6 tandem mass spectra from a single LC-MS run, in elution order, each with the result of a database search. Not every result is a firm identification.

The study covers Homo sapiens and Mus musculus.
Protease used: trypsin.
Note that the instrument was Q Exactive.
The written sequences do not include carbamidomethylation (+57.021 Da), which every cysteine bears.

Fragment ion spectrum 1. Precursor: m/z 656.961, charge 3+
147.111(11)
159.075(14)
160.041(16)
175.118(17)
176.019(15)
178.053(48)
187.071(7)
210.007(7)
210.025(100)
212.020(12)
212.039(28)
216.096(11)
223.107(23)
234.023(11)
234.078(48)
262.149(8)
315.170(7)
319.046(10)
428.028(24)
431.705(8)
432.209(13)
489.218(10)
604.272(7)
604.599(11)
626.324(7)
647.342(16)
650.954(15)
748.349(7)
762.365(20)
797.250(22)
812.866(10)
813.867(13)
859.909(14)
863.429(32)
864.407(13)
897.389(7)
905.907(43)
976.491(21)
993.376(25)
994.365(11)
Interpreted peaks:
175.118  y1
262.149  y2
647.342  y5
762.365  y6
863.429  y7
432.209  y7²⁺
976.491  y8
748.349  y13²⁺
812.866  y14²⁺
905.907  y16²⁺
604.272  y16³⁺
159.075  b2
216.096  b3
797.250  b8
993.376  b10
315.170  y5-H2O²⁺
897.389  y16-NH3²⁺
650.954  precursor-H2O³⁺
Sequence: SAGEEEDGPVLTDEQKSR, carrying a sodium ion in place of a proton (+21.982 Da) at an undetermined site
Confidence: very likely

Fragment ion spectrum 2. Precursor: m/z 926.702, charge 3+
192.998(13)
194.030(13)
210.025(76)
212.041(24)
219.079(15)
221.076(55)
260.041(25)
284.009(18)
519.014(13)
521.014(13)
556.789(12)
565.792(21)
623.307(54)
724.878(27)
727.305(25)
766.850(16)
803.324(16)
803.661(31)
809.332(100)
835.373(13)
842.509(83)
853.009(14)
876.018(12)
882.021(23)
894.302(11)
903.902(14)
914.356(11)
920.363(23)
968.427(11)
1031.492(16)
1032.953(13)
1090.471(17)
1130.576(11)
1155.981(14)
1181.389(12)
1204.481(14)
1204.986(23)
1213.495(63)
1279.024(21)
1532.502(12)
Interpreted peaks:
221.076  y2
1532.502  y13
1031.492  b10
1130.576  b11
565.792  b11²⁺
623.307  b12²⁺
766.850  b15²⁺
835.373  b16²⁺
903.902  b17²⁺
968.427  b18²⁺
1032.953  b19²⁺
1090.471  b20²⁺
1155.981  b21²⁺
1213.495  b22²⁺
1279.024  b23²⁺
556.789  b11-H2O²⁺
1204.481  b22-H2O²⁺
1204.986  b22-NH3²⁺
920.363  precursor-H2O³⁺
219.079  int MS
Sequence: GTGDSLRESKVN[Deamidated]GDDHHEEDMDMSD selected as M+1
Confidence: very likely

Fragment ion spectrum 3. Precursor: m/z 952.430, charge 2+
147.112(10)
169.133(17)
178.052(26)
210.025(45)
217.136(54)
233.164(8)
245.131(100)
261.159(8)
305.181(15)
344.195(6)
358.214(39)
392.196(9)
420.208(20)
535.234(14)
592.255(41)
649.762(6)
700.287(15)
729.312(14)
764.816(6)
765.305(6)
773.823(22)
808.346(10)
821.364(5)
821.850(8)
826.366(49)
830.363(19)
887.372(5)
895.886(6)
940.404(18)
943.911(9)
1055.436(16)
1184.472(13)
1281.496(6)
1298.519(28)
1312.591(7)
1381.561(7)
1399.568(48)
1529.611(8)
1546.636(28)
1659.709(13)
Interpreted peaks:
147.112  y1
305.181  y3
420.208  y4
535.234  y5
592.255  y6
729.312  y7
826.366  y8
940.404  y9
1055.436  y10
1184.472  y11
1298.519  y12
649.762  y12²⁺
1399.568  y13
700.287  y13²⁺
1546.636  y14
773.823  y14²⁺
1659.709  y15
830.363  y15²⁺
895.886  y16²⁺
245.131  b2
358.214  b3
1312.591  b11
1281.496  y12-NH3
1381.561  y13-H2O
1529.611  y14-NH3
764.816  y14-H2O²⁺
765.305  y14-NH3²⁺
821.364  y15-H2O²⁺
821.850  y15-NH3²⁺
887.372  y16-NH3²⁺
217.136  a2
943.911  precursor-NH3²⁺
233.164  int LF-CO
261.159  int LF
392.196  int MLF
Sequence: IMLFTNEDNPHGN[Deamidated]DSAK
Confidence: near certain

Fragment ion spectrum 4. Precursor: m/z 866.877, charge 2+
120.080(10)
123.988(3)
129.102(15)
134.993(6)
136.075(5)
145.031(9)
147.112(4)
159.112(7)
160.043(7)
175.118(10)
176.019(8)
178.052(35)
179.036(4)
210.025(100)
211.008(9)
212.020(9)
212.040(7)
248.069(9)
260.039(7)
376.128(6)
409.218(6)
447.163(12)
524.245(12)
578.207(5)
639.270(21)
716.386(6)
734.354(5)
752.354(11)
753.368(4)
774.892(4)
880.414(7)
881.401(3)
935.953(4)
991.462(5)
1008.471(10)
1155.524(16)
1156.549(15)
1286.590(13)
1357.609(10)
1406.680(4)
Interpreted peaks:
175.118  y1
409.218  y3
524.245  y4
639.270  y5
752.354  y6
880.414  y7
1008.471  y8
1286.590  y10
1357.609  y11
248.069  b2
376.128  b3
447.163  b4
578.207  b5
120.080  immonium F
Sequence: SCQAMFQQIN[Deamidated]DSFR
Confidence: near certain

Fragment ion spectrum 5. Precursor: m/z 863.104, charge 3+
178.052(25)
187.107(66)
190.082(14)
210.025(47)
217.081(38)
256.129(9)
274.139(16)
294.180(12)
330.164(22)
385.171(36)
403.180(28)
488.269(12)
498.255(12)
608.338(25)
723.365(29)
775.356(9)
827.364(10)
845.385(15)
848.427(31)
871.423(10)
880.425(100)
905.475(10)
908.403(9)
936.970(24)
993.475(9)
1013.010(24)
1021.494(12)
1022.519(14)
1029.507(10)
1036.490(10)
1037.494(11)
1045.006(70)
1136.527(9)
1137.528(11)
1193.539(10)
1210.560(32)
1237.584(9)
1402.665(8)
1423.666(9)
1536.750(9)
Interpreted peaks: none
Sequence: none found

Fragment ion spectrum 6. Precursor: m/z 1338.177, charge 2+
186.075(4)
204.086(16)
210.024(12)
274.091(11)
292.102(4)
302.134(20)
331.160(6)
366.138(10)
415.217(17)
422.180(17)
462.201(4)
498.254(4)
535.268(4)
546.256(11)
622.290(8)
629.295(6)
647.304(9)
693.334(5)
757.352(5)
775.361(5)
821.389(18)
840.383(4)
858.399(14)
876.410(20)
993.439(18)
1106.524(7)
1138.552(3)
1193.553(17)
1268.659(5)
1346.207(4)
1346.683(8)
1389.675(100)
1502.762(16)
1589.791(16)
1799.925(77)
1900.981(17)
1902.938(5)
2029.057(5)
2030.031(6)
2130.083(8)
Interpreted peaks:
422.180  y3
535.268  y4
622.290  y5
693.334  y6
821.389  y7
993.439  y9
1106.524  y10
1193.553  y11
1389.675  y13
1502.762  y14
1589.791  y15
1799.925  y17
1900.981  y18
2130.083  y20
302.134  b3
415.217  b4
546.256  b5
647.304  b6
775.361  b7
876.410  b8
629.295  b6-H2O
757.352  b7-H2O
858.399  b8-H2O
1268.659  b12-H2O
331.160  int TQT
462.201  int MTQT
Sequence: SDVLMTQTPLSLPVSLGDQASISCR
Confidence: near certain